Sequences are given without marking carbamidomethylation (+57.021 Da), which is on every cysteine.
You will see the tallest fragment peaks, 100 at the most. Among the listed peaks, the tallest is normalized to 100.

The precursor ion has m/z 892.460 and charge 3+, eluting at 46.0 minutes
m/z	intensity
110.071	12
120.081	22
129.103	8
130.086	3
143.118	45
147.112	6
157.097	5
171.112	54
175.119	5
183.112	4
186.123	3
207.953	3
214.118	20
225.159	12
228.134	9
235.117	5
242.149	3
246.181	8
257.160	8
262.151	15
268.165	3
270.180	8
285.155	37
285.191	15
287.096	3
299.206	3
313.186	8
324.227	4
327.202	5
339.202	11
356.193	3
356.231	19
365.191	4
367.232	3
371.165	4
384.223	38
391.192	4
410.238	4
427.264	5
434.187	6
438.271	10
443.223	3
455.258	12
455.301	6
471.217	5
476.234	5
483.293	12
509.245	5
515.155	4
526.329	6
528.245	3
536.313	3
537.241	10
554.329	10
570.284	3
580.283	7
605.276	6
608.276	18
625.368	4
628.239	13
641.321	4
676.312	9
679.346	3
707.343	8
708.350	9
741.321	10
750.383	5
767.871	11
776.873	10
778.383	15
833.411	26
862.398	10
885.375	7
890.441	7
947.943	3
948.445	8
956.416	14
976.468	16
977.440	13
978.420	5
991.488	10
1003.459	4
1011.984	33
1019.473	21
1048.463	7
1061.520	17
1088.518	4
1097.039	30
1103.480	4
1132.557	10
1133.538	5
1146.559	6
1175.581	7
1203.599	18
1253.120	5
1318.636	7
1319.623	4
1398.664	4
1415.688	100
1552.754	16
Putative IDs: {"AVVGGVAVAGDNIHPWLADNQTVESR": "50%", "AVVGGVAVAGDNIHPWIADNQTVESR": "50%"}
Precursor neutral mass: 2674.358 Da
Fragment annotation, assuming the first: 175.119 is y1, 262.151 is y2, 391.192 is y3, 833.411 is y7, 948.445 is y8, 1019.473 is y9, 1132.557 is y10, 1318.636 is y11, 1415.688 is y12, 708.350 is y12^2+, 1552.754 is y13, 776.873 is y13^2+, 890.441 is y15^2+, 947.943 is y16^2+, 976.468 is y17^2+, 1011.984 is y18^2+, 1061.520 is y19^2+, 1097.039 is y20^2+, 1146.559 is y21^2+, 1203.599 is y23^2+, 1253.120 is y24^2+, 171.112 is b2, 270.180 is b3, 327.202 is b4, 384.223 is b5, 483.293 is b6, 554.329 is b7, 1398.664 is y12-NH3, 767.871 is y13-H2O^2+, 1003.459 is y18-NH3^2+, 1088.518 is y20-NH3^2+, 536.313 is b7-H2O, 143.118 is a2, 299.206 is a4, 356.231 is a5, 129.103 is internal VG-CO, 157.097 is internal VG, 214.118 is internal VGG, 228.134 is internal NI, 235.117 is internal HP, 242.149 is internal AVA, 285.155 is internal GGVA, 287.096 is internal GDN, 313.186 is internal VVGG, 365.191 is internal NIH, 443.223 is internal NQTV, 110.071 is imm. H

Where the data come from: Digestion enzyme: trypsin. Recorded with HCD fragmentation (instrument: Q Exactive).